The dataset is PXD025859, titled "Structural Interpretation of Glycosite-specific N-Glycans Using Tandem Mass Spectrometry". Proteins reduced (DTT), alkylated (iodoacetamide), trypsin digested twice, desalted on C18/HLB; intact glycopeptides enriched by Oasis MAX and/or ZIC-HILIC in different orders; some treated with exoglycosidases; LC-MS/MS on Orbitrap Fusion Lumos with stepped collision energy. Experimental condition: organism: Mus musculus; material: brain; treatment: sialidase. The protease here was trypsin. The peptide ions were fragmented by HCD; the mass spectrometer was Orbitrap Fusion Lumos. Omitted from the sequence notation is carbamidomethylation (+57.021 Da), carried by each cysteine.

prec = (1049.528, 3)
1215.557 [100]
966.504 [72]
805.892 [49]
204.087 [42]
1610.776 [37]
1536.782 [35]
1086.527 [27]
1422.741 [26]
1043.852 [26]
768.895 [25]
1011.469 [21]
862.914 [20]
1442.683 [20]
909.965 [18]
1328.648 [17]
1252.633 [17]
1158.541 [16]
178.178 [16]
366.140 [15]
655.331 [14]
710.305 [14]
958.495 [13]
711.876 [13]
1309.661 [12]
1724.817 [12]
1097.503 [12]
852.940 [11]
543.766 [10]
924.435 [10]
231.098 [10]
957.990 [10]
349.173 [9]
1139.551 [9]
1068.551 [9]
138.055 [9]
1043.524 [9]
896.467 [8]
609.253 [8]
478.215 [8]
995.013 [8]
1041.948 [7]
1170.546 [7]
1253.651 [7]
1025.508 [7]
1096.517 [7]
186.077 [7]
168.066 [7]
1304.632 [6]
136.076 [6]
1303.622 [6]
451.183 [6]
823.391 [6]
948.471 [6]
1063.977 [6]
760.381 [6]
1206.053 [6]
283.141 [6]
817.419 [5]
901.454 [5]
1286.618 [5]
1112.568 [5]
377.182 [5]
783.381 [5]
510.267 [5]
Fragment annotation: 349.173: y3, 478.215: y4, 609.253: y5, 710.305: y6, 823.391: y7, 924.435: y8, 1011.469: y9, 1158.541: y10, 1215.557: y11, 1328.648: y12, 1442.683: y13, 1610.776: y15, 805.892: y15 2+, 1724.817: y16, 862.914: y16 2+, 783.381: b6, 896.467: b7, 1025.508: b8, 1139.551: b9, 1252.633: b10, 1309.661: b11, 1422.741: b12, 711.876: b12 2+, 1536.782: b13, 768.895: b13 2+, 817.419: b14 2+, 852.940: b15 2+, 909.965: b16 2+, 966.504: b17 2+, 995.013: b18 2+, 1068.551: b19 2+, 231.098: y4-NH3 2+, 760.381: b13-NH3 2+, 901.454: b16-NH3 2+, 957.990: b17-NH3 2+, 377.182: a3, 1043.524: p-H2O 3+, 1043.852: p-NH3 3+, 283.141: NPA internal, 958.495: b17-NH3 2+ M+1
Candidates:
- FQEHLQLQ(+0.98)NLGINPANIGFSTLTMESDK (probable, 95%)
Formula: C138H216N36O46S
Theoretical neutral mass: 3145.5390 Da
Bonds covered: 20 of 27
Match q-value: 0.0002
Residues the ladder does not order: F1-Q6, S26-K28